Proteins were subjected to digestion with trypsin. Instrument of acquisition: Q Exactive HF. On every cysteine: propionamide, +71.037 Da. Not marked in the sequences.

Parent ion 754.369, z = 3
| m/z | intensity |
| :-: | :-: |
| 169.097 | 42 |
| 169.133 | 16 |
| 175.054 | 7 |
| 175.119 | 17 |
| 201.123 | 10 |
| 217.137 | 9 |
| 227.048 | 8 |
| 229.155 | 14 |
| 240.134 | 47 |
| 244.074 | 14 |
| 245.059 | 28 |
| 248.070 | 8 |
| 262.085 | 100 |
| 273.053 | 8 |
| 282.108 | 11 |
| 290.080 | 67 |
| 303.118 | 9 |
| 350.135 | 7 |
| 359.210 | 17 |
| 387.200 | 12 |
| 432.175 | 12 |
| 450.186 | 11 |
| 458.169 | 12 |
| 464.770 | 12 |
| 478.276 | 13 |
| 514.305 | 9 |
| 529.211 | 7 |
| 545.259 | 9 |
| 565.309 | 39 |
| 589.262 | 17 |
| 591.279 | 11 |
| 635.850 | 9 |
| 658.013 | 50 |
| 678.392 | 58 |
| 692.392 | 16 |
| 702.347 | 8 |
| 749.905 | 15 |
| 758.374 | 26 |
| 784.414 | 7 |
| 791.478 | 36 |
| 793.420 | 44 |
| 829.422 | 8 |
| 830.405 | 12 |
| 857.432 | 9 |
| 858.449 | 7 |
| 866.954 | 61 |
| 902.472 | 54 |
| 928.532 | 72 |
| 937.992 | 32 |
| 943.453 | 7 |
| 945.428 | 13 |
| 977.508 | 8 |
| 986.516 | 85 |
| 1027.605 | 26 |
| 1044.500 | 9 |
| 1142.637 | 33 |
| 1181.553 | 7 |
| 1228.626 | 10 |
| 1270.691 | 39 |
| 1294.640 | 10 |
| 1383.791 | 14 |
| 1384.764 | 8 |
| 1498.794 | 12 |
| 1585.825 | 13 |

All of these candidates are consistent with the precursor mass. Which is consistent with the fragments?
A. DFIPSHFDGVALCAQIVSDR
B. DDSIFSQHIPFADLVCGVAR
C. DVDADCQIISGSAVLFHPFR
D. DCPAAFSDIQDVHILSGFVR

Chosen: D (DCPAAFSDIQDVHILSGFVR). Matching b and y ions: 2 for A, 1 for B, 1 for C and 24 for D.

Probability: 99%
Identified fragments: PA internal 169.097 | y1 175.119 | LS internal 201.123 | PAA internal 240.134 | a2 262.085 | b2 290.080 | FSD internal 350.135 | PAAF internal 387.200 | b4 458.169 | y8++ 464.770 | y4 478.276 | y9++ 514.305 | b5 529.211 | y5 565.309 | PAAFSD internal 589.262 | y11++ 635.850 | y18+++ 658.013 | y6 678.392 | y12++ 692.392 | y13++ 749.905 | y14-H2O++ 784.414 | y7 791.478 | y14++ 793.420 | y15-NH3++ 858.449 | y15++ 866.954 | y16++ 902.472 | y8 928.532 | y17++ 937.992 | y18-H2O++ 977.508 | y18++ 986.516 | y9 1027.605 | y10 1142.637 | y11 1270.691 | y13 1498.794 | y14 1585.825